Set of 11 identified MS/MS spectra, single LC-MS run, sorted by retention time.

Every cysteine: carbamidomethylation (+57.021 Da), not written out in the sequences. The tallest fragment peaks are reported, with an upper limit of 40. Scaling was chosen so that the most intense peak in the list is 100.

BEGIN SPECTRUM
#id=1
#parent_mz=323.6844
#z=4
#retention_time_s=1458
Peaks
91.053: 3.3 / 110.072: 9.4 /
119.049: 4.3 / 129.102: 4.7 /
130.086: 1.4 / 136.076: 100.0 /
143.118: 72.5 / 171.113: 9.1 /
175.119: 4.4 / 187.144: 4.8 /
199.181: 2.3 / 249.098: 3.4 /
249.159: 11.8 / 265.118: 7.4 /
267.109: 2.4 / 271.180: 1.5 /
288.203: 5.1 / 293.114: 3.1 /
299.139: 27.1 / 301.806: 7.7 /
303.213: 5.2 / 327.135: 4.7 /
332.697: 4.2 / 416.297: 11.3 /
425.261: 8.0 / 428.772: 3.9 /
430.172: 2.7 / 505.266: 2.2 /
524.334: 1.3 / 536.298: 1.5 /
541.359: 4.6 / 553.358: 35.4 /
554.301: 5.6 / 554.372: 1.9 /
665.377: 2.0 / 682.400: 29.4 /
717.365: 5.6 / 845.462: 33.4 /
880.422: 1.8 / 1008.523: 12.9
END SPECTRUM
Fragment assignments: y2 +RK = 303.213, y3 +L = 416.297, y4 +H = 553.358, y5 +E = 682.400, y6 +Y = 845.462, y7 +Y = 1008.523, b2 +GL = 171.113, y1-H2O = 129.102, y1-NH3 = 130.086, y5-NH3 = 665.377, y5-H2O^2+ = 332.697, a2 = 143.118, int(EH-H2O) = 249.098, int(YE-CO) = 265.118, int(EH) = 267.109, int(YE) = 293.114, int(YY-CO) = 299.139, int(YY) = 327.135, int(YEH) = 430.172, immonium H = 110.072, immonium Y = 136.076
First choice: GLLYYEHLRK [0.99]
PTMs: none
Elemental formula: C61H94N16O15
Theoretical neutral mass: 1290.7085 Da

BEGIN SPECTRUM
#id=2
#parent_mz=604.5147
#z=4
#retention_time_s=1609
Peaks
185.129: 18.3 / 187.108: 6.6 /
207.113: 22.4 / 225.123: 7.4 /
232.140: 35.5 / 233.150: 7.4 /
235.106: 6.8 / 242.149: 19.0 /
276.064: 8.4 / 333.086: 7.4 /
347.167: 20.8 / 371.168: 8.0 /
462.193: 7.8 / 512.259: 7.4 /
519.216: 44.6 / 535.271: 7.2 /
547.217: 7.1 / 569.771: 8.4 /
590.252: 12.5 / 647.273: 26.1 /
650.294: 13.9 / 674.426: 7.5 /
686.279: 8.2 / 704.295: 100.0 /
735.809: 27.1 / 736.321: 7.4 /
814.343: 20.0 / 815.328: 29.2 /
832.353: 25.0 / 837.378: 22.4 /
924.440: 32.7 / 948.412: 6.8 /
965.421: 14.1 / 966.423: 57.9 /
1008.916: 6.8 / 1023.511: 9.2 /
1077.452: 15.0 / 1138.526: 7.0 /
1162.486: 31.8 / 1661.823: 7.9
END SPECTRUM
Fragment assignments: y2 +GR = 232.140, y3 +D = 347.167, y4 +D = 462.193, y5 +G = 519.216, y6 +A = 590.252, y7 +G = 647.273, y8 +G = 704.295, y9 +Q = 832.353, b9 = 924.440, b10 +V = 1023.511, b10^2+ = 512.259, b11 +D = 1138.526, b11^2+ = 569.771, b14^2+ +CDG = 735.809, y8-H2O = 686.279, y9-H2O = 814.343, y9-NH3 = 815.328, int(LA) = 185.129, int(LQ) = 242.149, int(DC) = 276.064, int(CDG) = 333.086
First choice: GKGHLANMDVDCDGLQGGAGDDGR [0.99]
PTMs: only the fixed ones
Elemental formula: C94H151N33O38S2
Theoretical neutral mass: 2414.0339 Da

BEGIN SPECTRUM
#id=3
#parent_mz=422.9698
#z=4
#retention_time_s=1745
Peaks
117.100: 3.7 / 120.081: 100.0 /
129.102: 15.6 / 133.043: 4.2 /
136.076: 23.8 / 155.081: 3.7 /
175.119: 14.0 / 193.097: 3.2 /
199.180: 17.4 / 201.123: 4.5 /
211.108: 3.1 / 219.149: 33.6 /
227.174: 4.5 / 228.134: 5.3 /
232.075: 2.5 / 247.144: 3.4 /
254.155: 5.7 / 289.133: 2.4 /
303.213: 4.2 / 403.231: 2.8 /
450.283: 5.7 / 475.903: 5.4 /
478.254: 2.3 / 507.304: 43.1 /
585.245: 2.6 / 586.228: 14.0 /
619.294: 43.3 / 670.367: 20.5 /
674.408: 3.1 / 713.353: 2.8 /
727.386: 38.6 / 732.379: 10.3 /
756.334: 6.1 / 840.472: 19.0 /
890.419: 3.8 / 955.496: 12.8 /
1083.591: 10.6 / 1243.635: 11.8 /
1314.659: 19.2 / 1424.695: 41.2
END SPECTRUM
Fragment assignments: y1 +R = 175.119, y2 +K = 303.213, y3 +F = 450.283, y4 +G = 507.304, y4^2+ = 254.155, y5 +Y = 670.367, y6 +G = 727.386, y7 +L = 840.472, y8 +D = 955.496, y8^2+ = 478.254, y9 +K = 1083.591, y10 +C = 1243.635, y11 +A = 1314.659, b2 +FV = 247.144, y12-NH3^2+ = 713.353, a2 = 219.149, int(VQ) = 228.134, int(AC) = 232.075, int(CK) = 289.133, immonium F = 120.081, immonium C(cam) = 133.043, immonium Y = 136.076
First choice: FVQACKDLGYGFKR [0.99]
PTMs: only the fixed ones
Elemental formula: C77H117N21O20S
Theoretical neutral mass: 1687.8504 Da

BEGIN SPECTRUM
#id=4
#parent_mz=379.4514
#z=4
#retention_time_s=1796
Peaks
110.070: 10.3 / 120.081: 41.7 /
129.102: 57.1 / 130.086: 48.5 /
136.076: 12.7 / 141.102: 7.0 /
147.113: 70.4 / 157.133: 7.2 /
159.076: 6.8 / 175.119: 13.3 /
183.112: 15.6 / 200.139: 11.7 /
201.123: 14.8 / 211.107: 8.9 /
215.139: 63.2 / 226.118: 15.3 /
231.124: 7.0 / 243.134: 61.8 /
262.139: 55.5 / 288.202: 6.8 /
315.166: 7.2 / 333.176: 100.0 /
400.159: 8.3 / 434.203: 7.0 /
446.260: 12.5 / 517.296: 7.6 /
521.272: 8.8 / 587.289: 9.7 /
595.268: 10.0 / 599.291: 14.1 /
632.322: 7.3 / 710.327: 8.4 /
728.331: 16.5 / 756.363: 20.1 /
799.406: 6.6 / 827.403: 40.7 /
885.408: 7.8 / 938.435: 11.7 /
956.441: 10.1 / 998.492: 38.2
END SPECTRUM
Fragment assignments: y1 +K = 147.113, y2 +D = 262.139, y3 +A = 333.176, y4 +L = 446.260, y5 +A = 517.296, y6 +D = 632.322, b2 +LE = 243.134, b8 = 998.492, y1-H2O = 129.102, y1-NH3 = 130.086, y3-H2O = 315.166, a2 = 215.139, int(HFD) = 400.159, immonium H = 110.070, immonium F = 120.081
First choice: LEVEKHFDALADK [0.99]
PTMs: none
Elemental formula: C68H107N17O22
Theoretical neutral mass: 1513.7777 Da

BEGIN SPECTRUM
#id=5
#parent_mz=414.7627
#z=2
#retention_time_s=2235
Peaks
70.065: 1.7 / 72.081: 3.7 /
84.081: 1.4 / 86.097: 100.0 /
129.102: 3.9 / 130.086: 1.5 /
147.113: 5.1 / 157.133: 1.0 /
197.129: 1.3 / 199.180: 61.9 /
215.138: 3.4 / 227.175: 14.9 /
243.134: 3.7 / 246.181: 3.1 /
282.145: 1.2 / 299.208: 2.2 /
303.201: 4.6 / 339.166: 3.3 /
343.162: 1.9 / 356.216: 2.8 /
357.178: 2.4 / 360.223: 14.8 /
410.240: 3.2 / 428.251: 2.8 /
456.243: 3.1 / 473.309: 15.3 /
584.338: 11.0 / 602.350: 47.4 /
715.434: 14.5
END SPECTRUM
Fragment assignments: y1 +K = 147.113, y2 +V = 246.181, y3 +G = 303.201, y4 +G = 360.223, y5 +I = 473.309, y6 +E = 602.350, y7 +L = 715.434, b2 +LL = 227.175, b3 +E = 356.216, y1-H2O = 129.102, y1-NH3 = 130.086, y6-H2O = 584.338, a2 = 199.180, int(LE-CO) = 215.138, int(LE) = 243.134, int(EIGG) = 357.178, immonium V = 72.081, immonium K-NH3 = 84.081, immonium L/I = 86.097
First choice: LLEIGGVK [0.99]
PTMs: none
Elemental formula: C38H69N9O11
Theoretical neutral mass: 827.5117 Da

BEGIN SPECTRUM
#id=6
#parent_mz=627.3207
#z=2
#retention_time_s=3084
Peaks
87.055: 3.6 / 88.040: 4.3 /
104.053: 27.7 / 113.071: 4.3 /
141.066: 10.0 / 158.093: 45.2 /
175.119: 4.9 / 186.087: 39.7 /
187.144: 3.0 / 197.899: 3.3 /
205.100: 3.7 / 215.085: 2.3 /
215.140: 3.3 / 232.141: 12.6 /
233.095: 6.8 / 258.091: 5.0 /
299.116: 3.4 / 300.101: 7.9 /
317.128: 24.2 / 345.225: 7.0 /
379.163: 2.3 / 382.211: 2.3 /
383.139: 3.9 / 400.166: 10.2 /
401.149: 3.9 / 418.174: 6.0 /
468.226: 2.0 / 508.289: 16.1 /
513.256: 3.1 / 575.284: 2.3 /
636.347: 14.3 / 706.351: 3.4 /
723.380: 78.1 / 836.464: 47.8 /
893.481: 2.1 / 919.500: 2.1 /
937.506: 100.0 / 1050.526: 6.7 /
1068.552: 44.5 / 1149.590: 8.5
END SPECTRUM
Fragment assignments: y1 +R = 175.119, y2 +G = 232.141, y3 +L = 345.225, y4 +Y = 508.289, y5 +Q = 636.347, y6 +S = 723.380, y7 +L = 836.464, y8 +T = 937.506, y9 +M = 1068.552, b2 +NA = 186.087, b3 +M = 317.128, b4 +T = 418.174, y6-NH3 = 706.351, y8-H2O = 919.500, b3-H2O = 299.116, b3-NH3 = 300.101, b4-H2O = 400.166, b4-NH3 = 401.149, a1 = 87.055, a2 = 158.093, int(TL-CO) = 187.144, int(MT-CO) = 205.100, int(MT-H2O) = 215.085, int(TL) = 215.140, int(MT) = 233.095, int(SQY) = 379.163, immonium M = 104.053
First choice: NAMTLSQYLGR [0.99]
PTMs: none
Elemental formula: C53H88N16O17S
Theoretical neutral mass: 1252.6234 Da

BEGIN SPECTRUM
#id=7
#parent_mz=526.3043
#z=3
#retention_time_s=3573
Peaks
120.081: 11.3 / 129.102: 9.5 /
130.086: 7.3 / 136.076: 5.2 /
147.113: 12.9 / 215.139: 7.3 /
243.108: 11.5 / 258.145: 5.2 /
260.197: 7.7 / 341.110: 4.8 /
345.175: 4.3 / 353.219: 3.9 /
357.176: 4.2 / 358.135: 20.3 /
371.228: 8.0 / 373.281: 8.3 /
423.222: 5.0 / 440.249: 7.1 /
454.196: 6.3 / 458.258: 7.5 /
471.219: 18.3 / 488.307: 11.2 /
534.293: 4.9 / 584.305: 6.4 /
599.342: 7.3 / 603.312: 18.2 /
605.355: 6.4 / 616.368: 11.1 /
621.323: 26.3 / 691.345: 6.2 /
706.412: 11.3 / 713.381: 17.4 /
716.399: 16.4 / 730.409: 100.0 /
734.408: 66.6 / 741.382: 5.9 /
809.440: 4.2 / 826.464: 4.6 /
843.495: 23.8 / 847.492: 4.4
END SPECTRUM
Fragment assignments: y1 +K = 147.113, y2 +L = 260.197, y3 +L = 373.281, y4 +D = 488.307, y5 +Q = 616.368, y6 +N = 730.409, y7 +I = 843.495, b2 +KE = 258.145, b3 +L = 371.228, b4 +Y = 534.293, b5 +S = 621.323, b6 +L = 734.408, b7 +I = 847.492, y1-H2O = 129.102, y1-NH3 = 130.086, y5-NH3 = 599.342, y6-NH3 = 713.381, y7-NH3 = 826.464, b3-H2O = 353.219, b5-H2O = 603.312, b6-H2O = 716.399, a6 = 706.412, int(NQ) = 243.108, int(QDL) = 357.176, int(NQD) = 358.135, int(INQD) = 471.219, immonium Y = 136.076
First choice: KELYSLINQDLLK [0.99]
PTMs: none
Elemental formula: C72H121N17O22
Theoretical neutral mass: 1575.8872 Da

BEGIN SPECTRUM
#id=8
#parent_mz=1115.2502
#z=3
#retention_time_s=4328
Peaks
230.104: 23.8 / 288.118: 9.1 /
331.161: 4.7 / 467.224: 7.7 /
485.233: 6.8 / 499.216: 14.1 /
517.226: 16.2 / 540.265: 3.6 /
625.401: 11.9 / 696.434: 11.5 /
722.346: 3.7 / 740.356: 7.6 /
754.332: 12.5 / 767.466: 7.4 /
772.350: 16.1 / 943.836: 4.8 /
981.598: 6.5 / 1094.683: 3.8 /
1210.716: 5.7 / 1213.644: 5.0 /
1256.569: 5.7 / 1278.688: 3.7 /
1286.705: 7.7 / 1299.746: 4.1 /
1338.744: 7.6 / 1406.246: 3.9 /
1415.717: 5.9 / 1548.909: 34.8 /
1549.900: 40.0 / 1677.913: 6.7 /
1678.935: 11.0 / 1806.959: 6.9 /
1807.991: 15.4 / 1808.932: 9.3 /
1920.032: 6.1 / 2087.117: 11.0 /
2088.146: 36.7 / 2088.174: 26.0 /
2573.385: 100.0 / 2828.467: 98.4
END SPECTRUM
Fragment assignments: y6 = 625.401, y7 +A = 696.434, y8 +A = 767.466, y10 +TL = 981.598, y11 +L = 1094.683, y13 +ED = 1338.744, y15 +PI = 1548.909, y16 +E = 1677.913, y17 +E = 1806.959, y18 +I = 1920.032, y20 +PA = 2088.146, y26^2+ = 1286.705, b3 +TQT = 331.161, b5 +GE = 517.226, b8 +PSA = 772.350, b14 = 1256.569, b5-H2O = 499.216, b8-H2O = 754.332, int(TGE) = 288.118, int(PATGSA) = 485.233, int(PAIEE) = 540.265, y15 isotope = 1549.900
First choice: TQTGEPSAPATGSAPAIEEPIEDLTLAAGPKPVK [0.90]
PTMs: none
Elemental formula: C146H239N37O52
Theoretical neutral mass: 3342.7195 Da

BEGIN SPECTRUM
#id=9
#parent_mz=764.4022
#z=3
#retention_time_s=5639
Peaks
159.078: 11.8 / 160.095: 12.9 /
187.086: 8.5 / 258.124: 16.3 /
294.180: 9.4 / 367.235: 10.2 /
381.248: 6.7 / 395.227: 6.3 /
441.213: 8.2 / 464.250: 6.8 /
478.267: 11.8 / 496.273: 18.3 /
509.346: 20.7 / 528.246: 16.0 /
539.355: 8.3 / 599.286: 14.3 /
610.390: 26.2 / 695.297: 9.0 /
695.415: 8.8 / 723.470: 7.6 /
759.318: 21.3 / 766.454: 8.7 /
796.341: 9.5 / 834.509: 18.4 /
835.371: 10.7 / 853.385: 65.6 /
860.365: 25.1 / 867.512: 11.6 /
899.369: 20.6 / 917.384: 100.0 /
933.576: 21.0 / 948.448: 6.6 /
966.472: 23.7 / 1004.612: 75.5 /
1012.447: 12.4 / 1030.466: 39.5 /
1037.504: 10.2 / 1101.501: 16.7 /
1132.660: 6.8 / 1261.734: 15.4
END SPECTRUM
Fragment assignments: y2 +FK = 294.180, y3 +M(+15.99) = 441.213, y4 +S = 528.246, y5 +A = 599.286, y6 +C = 759.318, y7 +T = 860.365, y8 +G = 917.384, y9 +I = 1030.466, y10 +A = 1101.501, b4 = 395.227, b5 +T = 496.273, b8 +KPI = 834.509, b9 +V = 933.576, b10 +A = 1004.612, b12 +WA = 1261.734, y4-CH4SO = 464.250, y8-CH4SO = 853.385, y8-H2O = 899.369, y9-CH4SO = 966.472, y9-H2O = 1012.447, y10-CH4SO = 1037.504, b5-H2O = 478.267, a4 = 367.235, int(GT) = 159.078, int(AW) = 258.124, int(PIVA) = 381.248
First choice: (-17.03)-QGIITKPIVAWAIGTCASM(+15.99)FK [0.99]
PTMs: cyclisation to pyroglutamate on the N-terminus and oxidation on M19
Elemental formula: C105H167N25O28S2
Theoretical neutral mass: 2290.1854 Da

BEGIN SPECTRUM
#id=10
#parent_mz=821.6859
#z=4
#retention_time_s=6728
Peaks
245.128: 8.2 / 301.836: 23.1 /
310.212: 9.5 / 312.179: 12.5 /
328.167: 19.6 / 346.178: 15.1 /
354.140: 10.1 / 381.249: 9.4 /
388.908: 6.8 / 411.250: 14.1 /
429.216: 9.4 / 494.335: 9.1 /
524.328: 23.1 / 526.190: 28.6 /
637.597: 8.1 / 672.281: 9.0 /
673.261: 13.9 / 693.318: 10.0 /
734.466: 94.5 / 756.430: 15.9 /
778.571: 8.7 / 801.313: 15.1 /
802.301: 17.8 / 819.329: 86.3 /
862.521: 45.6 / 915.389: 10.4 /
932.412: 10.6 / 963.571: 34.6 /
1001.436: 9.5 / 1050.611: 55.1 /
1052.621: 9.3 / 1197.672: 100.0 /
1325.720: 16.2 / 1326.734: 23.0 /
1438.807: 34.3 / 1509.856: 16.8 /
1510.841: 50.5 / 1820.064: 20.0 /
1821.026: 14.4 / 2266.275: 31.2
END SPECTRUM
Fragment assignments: y2 +HR = 312.179, y3 +V = 411.250, y4 +L = 524.328, y6 +PL = 734.466, y8 +GA = 862.521, y9 +T = 963.571, y10 +S = 1050.611, y11 +F = 1197.672, y12 +Q = 1325.720, y13 +L = 1438.807, y14 +A = 1509.856, b8 = 819.329, b9 +I = 932.412, b4-NH3 = 354.140, b6-NH3 = 526.190, b7-H2O = 672.281, b7-NH3 = 673.261, b8-H2O = 801.313, b8-NH3 = 802.301, b9-NH3 = 915.389, b10-H2O = 1001.436, int(PF) = 245.128, int(PLV) = 310.212, int(PFT-H2O) = 328.167, int(PFT) = 346.178, int(PLVA) = 381.249, int(PLVAL) = 494.335, y12 isotope = 1326.734
First choice: QGGQDGFEISPFTTPLVALQFSTGAPLLVHR [0.90]
PTMs: none
Elemental formula: C150H231N39O44
Theoretical neutral mass: 3282.7037 Da

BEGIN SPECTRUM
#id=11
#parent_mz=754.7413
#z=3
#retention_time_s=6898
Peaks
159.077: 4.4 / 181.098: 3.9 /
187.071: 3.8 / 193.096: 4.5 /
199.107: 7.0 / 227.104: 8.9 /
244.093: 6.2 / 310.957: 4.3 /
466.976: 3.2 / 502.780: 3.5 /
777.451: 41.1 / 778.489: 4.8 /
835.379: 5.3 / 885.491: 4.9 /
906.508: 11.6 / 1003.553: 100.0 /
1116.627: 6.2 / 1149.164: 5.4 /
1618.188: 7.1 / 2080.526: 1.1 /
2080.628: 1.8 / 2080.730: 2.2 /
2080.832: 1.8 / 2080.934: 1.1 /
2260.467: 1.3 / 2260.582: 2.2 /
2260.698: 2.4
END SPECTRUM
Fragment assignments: y7 = 777.451, y8 +E = 906.508, y9 +P = 1003.553, y10 +L = 1116.627, b2 +DA = 187.071, b3 +G = 244.093, b8 = 835.379, a2 = 159.077, int(PT-H2O) = 181.098, int(PT) = 199.107, int(PE) = 227.104
First choice: DAGYLDISPTILPEGAFTLIR [0.90]
PTMs: none
Elemental formula: C104H164N24O32
Theoretical neutral mass: 2261.1943 Da

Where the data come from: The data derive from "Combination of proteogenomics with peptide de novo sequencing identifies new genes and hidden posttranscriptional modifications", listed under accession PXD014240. This one is from Sordaria macrospora. Mycelium ground in liquid nitrogen, buffer extraction, ethanol precipitation, trypsin or GluC digestion; fractionated peptides on Ultimate 3000 nanoLC with Q Exactive HF, or unfractionated on Orbitrap Fusion Lumos for label-free quantification and PRM; PEAKS searches. The sample: strain: R19027 (wild type); genotype: wild type; genome: PRJNA391581; material: mycelium; time: 7 days; medium: BMM liquid medium; method: trypsin digestion, pH 8. Proteins were subjected to digestion with trypsin.